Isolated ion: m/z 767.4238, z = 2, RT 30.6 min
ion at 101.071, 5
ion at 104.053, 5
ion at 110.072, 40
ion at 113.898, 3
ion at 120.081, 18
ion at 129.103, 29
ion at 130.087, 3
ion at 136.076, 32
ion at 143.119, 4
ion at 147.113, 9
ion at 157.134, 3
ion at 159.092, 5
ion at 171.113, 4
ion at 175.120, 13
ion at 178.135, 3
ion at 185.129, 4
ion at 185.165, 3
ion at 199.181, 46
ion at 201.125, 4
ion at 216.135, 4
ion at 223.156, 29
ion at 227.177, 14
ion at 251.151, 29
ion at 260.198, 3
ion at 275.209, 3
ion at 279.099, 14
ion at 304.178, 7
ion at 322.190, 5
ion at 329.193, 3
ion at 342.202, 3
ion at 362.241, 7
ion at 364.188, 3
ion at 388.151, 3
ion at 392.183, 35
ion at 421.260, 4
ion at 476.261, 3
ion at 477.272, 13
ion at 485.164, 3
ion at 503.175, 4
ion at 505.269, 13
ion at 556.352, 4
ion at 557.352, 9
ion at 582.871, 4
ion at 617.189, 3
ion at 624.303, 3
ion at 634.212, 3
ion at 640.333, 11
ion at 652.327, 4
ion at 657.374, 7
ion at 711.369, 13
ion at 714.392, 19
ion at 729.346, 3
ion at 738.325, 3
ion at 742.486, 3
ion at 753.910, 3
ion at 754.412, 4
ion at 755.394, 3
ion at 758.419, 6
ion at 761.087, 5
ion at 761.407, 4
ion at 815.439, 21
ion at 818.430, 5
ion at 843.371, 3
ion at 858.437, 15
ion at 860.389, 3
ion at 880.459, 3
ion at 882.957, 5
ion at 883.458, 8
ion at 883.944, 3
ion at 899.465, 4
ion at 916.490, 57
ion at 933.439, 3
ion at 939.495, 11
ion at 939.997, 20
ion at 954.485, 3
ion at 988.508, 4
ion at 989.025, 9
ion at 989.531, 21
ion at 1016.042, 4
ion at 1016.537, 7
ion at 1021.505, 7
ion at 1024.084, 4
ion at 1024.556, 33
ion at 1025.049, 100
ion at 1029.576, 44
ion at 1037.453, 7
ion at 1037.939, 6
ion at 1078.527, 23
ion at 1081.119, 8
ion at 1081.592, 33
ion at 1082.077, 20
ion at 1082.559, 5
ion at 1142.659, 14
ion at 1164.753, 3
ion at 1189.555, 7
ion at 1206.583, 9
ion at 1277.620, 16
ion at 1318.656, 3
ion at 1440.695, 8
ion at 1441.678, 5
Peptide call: YDIIITTGGTGLGPR
Probability correct: 99%
Close rivals: -
Chemical formula: C68H112N18O22 | Precursor mass error: +8.6 ppm | Bond coverage: 9 of 14 | Protein: Molybdopterin adenylyltransferase (DVU_0971, Q72DF8) | Organism: Nitratidesulfovibrio vulgaris | Measured neutral mass: 1532.833 Da | Residues the ladder does not order: Y1-D2, G9-L12, G13-P14
Peaks accounted for: 136.076 Y immonium | 175.120 y_1 | 279.099 b_2 | 329.193 y_3 | 342.202 int. DII | 364.188 a_3 | 392.183 b_3 | 505.269 b_4 | 657.374 y_7 | 714.392 y_8 | 758.419 precursor-18^2 | 815.439 y_9 | 899.465 y_10-17 | 916.490 y_10 | 1029.576 y_11 | 1142.659 y_12
Probable second peptide in the scan: IIGDNTDMYAQGYFAYDSKK, 3+, precursor 767.36. Ions: 147.113 y_1 | 227.177 b_2 | 275.209 y_2 | 362.241 y_3 | 477.272 y_4 | 640.333 y_5 | 711.369 y_6 | 729.346 b_7 | 858.437 y_7 | 860.389 b_8 | 1021.505 y_8 | 1078.527 y_9 | 1206.583 y_10 | 1277.620 y_11 | 1440.695 y_12

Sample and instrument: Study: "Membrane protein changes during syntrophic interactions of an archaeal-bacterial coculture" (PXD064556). The study's record names Nitratidesulfovibrio vulgaris str. Hildenborough and Methanococcus maripaludis S2. The study examines how membrane proteins change when the methanogenic archaeon Methanococcus maripaludis grows in syntrophic coculture with the bacterium Desulfovibrio vulgaris. Monocultures of each partner and cocultures were grown anaerobically in CCMA medium to stationary phase, in 5 biological replicates each, and analysed by label-free proteomics. Conditions of this sample: material: whole cells; medium: CCMA medium, anaerobic, 37 °C; time: stationary phase. The protease used was trypsin. Acquisition: HCD on Orbitrap Exploris 480.